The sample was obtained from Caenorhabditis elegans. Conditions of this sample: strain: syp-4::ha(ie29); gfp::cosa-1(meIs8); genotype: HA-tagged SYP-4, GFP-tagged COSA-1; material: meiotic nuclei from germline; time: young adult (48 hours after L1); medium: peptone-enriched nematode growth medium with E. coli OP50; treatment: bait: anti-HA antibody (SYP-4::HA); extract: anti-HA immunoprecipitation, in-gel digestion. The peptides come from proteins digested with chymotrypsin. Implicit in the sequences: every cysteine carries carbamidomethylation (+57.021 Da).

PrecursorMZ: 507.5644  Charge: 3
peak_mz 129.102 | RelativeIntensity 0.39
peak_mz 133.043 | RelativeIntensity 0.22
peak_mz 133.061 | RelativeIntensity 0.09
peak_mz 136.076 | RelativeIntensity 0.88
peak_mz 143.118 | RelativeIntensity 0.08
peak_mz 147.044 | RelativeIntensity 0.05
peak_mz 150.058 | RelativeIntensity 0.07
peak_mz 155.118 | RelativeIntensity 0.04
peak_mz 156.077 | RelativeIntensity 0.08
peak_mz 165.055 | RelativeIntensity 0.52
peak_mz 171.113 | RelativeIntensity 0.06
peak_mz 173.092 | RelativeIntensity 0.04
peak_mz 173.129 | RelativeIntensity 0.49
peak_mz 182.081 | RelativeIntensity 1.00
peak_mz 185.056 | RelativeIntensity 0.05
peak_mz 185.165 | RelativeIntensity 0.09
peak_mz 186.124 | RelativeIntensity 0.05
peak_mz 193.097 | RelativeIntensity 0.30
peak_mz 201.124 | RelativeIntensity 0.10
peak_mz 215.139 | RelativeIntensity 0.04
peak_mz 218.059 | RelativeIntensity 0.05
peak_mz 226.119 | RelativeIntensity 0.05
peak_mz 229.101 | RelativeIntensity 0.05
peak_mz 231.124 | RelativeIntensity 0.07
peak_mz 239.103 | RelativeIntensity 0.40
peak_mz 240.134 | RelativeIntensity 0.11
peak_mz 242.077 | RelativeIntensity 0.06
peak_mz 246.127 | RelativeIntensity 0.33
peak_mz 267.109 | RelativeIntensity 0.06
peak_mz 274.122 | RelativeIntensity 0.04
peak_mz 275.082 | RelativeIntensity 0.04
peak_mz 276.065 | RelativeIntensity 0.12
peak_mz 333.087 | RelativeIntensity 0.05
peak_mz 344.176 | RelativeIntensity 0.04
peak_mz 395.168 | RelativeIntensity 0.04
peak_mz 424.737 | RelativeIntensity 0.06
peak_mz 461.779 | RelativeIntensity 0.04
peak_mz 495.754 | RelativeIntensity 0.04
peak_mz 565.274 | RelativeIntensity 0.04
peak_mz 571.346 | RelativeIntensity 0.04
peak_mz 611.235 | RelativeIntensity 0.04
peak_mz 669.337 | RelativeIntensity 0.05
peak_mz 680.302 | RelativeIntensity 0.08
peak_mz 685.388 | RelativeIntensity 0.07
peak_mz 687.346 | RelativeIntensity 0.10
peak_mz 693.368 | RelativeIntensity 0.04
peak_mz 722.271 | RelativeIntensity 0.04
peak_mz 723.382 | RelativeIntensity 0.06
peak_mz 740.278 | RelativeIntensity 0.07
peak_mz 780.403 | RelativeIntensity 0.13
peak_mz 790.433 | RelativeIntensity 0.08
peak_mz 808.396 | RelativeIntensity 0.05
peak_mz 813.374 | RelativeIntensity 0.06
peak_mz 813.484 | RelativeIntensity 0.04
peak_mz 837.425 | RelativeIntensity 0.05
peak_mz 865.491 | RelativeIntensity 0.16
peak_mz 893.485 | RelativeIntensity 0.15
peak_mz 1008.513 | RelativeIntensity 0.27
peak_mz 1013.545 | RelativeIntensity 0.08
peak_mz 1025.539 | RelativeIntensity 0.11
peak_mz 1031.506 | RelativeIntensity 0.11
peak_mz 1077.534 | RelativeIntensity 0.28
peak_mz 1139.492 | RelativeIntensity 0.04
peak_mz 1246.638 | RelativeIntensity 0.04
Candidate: TVKHEQGIDCGGGY - 0.99
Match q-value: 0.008 | Order taken from the database: T1-V2, K3-Q6, C10-G12
Identified fragments: {"182.081": "y1", "239.103": "y2", "201.124": "b2", "723.382": "b6", "780.403": "b7", "893.485": "b8", "1008.513": "b9", "495.754": "b9-H2O²⁺", "173.129": "a2", "865.491": "a8", "143.118": "int GI-CO", "171.113": "int GI", "218.059": "int CG", "267.109": "int HE", "275.082": "int CGG", "276.065": "int DC", "333.087": "int DCG", "395.168": "int HEQ", "133.043": "Imm-C(cam)", "136.076": "Imm-Y"}